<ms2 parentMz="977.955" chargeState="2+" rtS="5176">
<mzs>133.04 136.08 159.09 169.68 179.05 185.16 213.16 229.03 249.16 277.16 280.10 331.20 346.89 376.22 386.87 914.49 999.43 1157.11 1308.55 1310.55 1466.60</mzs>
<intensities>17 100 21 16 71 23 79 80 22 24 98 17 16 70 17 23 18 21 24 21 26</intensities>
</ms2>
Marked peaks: [(133.04, "imm C(cam)"), (136.08, "imm Y"), (179.05, "y1"), (185.16, "a2"), (213.16, "b2"), (249.16, "LY-CO internal"), (277.16, "LY internal"), (280.10, "y2"), (376.22, "b3"), (1308.55, "y11"), (1466.60, "y13")]
Sequence: VLYLSAFTSKDEGTYTC[+57.0215] - probable, 90%
Calculated monoisotopic mass: 1953.9030 Da | Bond coverage: 6 of 16 | Protein: Thy-1 membrane glycoprotein (THY1, P04216) | Precursor neutral mass: 1953.895 Da | Order not fixed by the main ion series: V1-L2, S5-A6, F7-Y15

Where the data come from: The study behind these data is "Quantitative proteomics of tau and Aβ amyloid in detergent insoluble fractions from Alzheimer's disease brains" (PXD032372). Sampled organism(s): Homo sapiens. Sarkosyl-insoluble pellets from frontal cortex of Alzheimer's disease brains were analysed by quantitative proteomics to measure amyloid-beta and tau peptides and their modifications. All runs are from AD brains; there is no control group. Sample details: material: frontal cortex; clinical group: Alzheimer's disease. Cleaved with trypsin. Fragmentation: HCD; instrument: Orbitrap Eclipse.